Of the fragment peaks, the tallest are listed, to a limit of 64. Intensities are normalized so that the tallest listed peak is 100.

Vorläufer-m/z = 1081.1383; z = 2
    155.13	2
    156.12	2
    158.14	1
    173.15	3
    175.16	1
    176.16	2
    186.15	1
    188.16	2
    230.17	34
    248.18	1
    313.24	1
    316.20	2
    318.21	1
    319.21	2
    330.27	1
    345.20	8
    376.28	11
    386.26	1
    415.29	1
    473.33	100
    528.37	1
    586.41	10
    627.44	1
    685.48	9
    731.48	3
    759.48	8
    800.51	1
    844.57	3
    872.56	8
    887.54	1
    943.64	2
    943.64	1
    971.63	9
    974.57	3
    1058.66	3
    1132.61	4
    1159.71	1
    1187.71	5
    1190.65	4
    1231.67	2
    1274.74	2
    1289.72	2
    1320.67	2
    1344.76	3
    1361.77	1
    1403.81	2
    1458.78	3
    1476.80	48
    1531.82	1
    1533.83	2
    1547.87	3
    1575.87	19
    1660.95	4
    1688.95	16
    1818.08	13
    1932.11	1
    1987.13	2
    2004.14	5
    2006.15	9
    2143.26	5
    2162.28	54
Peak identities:
376.28  y1 +K(+229.16)
473.33  y2 +P
586.41  y3 +L
685.48  y4 +V
800.51  y5 +D
887.54  y6 +S
974.57  y7 +S
1190.65  y9 +SE
1289.72  y10 +V
345.20  b1 +(+229.16)-D
759.48  b3 +GK(+229.16)
872.56  b4 +L
971.63  b5 +V
1058.66  b6 +S
1187.71  b7 +E
1274.74  b8 +S
1361.77  b9 +S
1476.80  b10 +D
1575.87  b11 +V
1688.95  b12 +L
1458.78  b10-H2O
731.48  a3
844.57  a4
943.64  a5
1159.71  a7
1547.87  a11
1660.95  a12
415.29  internal-GK(+229.16)
528.37  internal-GK(+229.16)L
627.44  internal-GK(+229.16)LV
230.17  tag ion
Leading candidate: (+229.16)-DGK(+229.16)LVSESSDVLPK(+229.16) (99%)
Modified residues: a TMT 6/10/11-plex tag on the N-terminus, a TMT 6/10/11-plex tag on K3 and a TMT 6/10/11-plex tag on K14 | Chemical formula: C87[13C]12H168N19[15N]3O30 | Precursor error: +0.5 ppm | Share of listed intensity explained: 72% | Bond coverage: 12 of 13 | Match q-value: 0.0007 | Protein: Keratin, type II cytoskeletal 8 (KRT8, P05787) | Species: Homo sapiens | Neutral mass: 2160.262 Da | Residues the ladder does not order: G2-K3

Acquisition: The biological source of the sample is Homo sapiens. Protease used: trypsin. What were the spectra measured on? Q Exactive HF-X. Fragments with a clear isotope pattern were recalculated as singly charged ions.